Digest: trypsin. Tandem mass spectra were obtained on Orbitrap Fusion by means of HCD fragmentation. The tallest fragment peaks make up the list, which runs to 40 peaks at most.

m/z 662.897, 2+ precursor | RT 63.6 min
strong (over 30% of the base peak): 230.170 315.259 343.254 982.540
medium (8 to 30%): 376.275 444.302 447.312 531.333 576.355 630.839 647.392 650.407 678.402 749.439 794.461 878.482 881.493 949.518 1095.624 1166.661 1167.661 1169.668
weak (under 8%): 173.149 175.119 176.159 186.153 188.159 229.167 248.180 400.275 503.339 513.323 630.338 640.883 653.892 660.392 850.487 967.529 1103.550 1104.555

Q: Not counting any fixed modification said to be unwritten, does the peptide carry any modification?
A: Yes. Modification(s): a TMT 6/10/11-plex tag on the N-terminus and a TMT 6/10/11-plex tag on K8.

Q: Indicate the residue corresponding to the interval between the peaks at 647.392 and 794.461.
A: The residue matching the gap of 147.069 is phenylalanine (F), residue mass 147.068.

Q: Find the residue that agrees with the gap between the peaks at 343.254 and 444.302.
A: The interval measures 101.048 and matches threonine (T), residue mass 101.048.

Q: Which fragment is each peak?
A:
230.170,tag ion
315.259,a(1)
343.254,b(1)
376.275,y(1)
444.302,b(2)
447.312,y(2)
503.339,a(3)
513.323,b(3)-H2O
531.333,b(3)
576.355,y(3)
647.392,y(4)
650.407,a(4)
653.892,prec-H2O++
660.392,b(4)-H2O
678.402,b(4)
749.439,b(5)
794.461,y(5)
850.487,a(6)
878.482,b(6)
881.493,y(6)
949.518,b(7)
982.540,y(7)

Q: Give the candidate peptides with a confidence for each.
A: [+229.1629]-ITSFAEAK[+229.1629] (0.99)

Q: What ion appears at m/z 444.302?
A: m/z 444.302 corresponds to b(2), i.e. the first 2 residues (IT), charge 1+.

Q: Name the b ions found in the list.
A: b1, b2, b3, b4, b5, b6 and b7.

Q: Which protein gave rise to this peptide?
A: Serine/threonine-protein phosphatase 2B catalytic subunit 2 (Pp2B-14D, Q27889), residues 525 to 532 (not unique: other genes encoding it, 1).

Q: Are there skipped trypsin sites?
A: No missed cleavages.